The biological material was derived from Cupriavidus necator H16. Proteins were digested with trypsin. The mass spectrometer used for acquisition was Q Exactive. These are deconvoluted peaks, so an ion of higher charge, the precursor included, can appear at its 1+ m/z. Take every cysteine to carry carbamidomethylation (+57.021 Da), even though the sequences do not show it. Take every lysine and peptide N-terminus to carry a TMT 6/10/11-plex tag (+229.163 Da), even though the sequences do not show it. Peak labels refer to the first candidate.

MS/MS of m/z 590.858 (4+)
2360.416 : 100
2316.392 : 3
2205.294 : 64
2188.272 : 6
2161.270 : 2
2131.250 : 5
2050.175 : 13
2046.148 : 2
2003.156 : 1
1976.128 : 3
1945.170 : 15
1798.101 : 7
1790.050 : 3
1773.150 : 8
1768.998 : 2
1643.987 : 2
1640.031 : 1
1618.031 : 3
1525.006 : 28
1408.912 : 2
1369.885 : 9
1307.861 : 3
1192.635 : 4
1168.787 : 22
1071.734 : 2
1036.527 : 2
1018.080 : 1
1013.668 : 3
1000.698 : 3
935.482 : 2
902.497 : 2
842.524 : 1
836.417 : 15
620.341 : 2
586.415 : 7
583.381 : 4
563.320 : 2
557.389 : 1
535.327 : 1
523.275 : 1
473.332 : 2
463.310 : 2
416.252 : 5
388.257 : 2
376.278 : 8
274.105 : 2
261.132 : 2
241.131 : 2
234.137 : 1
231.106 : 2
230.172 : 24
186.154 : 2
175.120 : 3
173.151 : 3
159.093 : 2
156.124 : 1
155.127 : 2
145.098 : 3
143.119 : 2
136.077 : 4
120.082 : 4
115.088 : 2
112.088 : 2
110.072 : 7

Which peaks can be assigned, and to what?
376.278: y1 +K, 586.415: y3 +PI, 1000.698: y5 +GK, 1071.734: y6 +A, 1168.787: y7 +P, 1525.006: y10 +VTR, 1640.031: y11 +D, 1798.101: y13 +GT, 1945.170: y14 +F, 416.252: b1 +W, 563.320: b2 +F, 620.341: b3 +G, 836.417: b5 +TD, 935.482: b6 +V, 1036.527: b7 +T, 1192.635: b8 +R, 1307.861: y8-NH3, 1408.912: y9-NH3, 388.257: a1, 535.327: a2, 2360.416: precursor, 274.105: int(GTD), 583.381: int(PAGK), 112.088: imm R-NH3, 120.082: imm F, 159.093: imm W, 230.172: tag ion

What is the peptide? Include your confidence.
- WFGTDVTRPAGKPIK | 99%